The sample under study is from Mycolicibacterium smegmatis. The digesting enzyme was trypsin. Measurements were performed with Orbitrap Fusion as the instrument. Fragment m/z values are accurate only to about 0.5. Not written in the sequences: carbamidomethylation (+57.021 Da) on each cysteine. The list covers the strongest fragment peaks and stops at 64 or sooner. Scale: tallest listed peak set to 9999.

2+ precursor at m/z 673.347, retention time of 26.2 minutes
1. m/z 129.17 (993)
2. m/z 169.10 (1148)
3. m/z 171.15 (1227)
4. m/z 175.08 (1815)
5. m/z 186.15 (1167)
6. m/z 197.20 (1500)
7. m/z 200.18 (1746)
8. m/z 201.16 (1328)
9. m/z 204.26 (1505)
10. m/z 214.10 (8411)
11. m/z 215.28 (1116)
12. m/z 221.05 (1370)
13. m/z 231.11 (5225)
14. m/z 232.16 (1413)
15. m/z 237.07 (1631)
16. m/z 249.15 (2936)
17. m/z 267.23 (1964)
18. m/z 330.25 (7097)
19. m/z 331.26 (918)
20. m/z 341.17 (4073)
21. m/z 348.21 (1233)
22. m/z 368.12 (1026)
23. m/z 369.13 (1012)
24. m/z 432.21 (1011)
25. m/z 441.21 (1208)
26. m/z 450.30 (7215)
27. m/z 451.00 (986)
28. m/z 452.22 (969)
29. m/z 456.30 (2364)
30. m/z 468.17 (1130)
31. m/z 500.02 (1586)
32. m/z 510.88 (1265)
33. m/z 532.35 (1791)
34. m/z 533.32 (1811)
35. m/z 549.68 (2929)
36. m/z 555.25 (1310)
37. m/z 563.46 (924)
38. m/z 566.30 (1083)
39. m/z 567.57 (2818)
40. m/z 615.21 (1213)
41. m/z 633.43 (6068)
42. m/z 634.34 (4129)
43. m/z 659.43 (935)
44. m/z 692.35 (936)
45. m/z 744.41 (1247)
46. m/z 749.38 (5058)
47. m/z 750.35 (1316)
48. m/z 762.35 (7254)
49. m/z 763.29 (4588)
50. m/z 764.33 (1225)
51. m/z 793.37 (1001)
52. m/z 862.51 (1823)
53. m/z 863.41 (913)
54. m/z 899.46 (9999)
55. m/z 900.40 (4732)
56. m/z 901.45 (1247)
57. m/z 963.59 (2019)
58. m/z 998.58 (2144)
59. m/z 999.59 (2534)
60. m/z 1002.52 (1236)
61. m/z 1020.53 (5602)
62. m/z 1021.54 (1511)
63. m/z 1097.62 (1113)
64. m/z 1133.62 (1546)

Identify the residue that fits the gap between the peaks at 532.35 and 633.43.
The gap is 101.08, which matches threonine (T), residue mass 101.05.

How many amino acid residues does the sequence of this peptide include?
A total of 13 residues.

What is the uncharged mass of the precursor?
Computed: 1344.679 Da. Method: (m/z − 1.00728) × 2.

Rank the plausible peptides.
FTVVHETGAATGR
Posterior probability: 99%
Alternative assignments: none found

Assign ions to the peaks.
175.08 is y(1), 232.16 is y(2), 532.35 is y(6), 633.43 is y(7), 762.35 is y(8), 899.46 is y(9), 450.30 is y(9)²⁺, 998.58 is y(10), 500.02 is y(10)²⁺, 1097.62 is y(11), 249.15 is b(2), 348.21 is b(3), 214.10 is y(2)-H2O, 744.41 is y(8)-H2O, 231.11 is b(2)-H2O, 330.25 is b(3)-H2O, 566.30 is b(5)-H2O, 763.29 is y(8) iso1, 900.40 is y(9) iso1

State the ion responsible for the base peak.
The peak at m/z 899.46 is y(9): the last 9 residues (HETGAATGR), charge 1+.